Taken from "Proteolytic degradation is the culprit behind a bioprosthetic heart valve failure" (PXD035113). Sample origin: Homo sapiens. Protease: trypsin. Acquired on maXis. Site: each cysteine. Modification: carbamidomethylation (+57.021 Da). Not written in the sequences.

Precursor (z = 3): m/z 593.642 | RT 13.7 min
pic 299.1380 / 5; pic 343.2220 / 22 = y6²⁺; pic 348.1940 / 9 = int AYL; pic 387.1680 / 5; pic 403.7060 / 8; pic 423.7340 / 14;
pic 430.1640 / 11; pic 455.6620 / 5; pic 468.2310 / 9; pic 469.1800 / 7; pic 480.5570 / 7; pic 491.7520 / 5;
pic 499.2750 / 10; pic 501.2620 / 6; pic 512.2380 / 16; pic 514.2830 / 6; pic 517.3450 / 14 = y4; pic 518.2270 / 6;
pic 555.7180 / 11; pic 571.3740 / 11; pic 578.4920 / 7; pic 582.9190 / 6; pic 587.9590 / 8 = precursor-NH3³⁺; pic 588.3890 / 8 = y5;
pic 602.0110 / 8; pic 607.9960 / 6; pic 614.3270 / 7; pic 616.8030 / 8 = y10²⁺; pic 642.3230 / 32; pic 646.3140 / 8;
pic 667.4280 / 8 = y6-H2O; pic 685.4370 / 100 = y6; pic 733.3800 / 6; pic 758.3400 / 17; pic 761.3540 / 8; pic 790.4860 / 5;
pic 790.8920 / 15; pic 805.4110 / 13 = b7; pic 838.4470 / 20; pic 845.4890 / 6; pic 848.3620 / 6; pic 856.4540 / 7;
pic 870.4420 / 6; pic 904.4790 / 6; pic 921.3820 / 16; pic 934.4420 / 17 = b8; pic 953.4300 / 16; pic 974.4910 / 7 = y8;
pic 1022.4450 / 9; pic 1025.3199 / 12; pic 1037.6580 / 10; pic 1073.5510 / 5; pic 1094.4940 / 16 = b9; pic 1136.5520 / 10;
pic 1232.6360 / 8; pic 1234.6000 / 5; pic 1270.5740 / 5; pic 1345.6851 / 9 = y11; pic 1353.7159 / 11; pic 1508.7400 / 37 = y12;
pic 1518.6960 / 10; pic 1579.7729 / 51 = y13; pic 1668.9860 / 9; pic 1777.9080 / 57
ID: AKAYLEEECPATLRK
Confidence: confident, 99%
Mods: only the fixed ones
Elemental formula: C77H127N21O25S
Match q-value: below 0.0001
Neutral mass: 1777.904 Da